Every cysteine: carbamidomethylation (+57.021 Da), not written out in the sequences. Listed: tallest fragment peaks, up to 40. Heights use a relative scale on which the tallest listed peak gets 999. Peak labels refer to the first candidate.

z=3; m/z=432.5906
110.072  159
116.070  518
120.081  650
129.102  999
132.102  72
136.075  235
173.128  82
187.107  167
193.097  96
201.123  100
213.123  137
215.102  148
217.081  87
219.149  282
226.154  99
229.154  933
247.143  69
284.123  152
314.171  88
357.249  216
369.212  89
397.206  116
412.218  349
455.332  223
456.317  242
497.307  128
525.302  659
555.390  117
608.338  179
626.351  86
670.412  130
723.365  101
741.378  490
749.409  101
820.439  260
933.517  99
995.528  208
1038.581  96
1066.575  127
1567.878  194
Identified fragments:
y(1) 132.10
b(2) 226.15
y(2) 229.15
PAD internal 284.12
DVV internal 314.17
y(3) 357.25
PADI internal 397.21
b(4) 412.22
y(4) 456.32
a(5) 497.31
b(5) 525.30
y(5) 555.39
b(6)-H2O 608.34
b(6) 626.35
y(6) 670.41
b(7)-H2O 723.37
b(7) 741.38
Leading candidate: KPADITDVVKPI [secure, 99%]
Molecular formula: C59H102N14O18; Calculated monoisotopic mass: 1294.7497 Da; Mass error: +0.2 ppm; Measured neutral mass: 1294.750 Da; Residues the ladder does not order: K1-P2, A3-D4

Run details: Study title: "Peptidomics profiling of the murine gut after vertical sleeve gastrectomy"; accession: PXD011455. Origin (species): Mus musculus. Proteolytic digestion was not part of the sample preparation. Analysis was carried out on Q Exactive.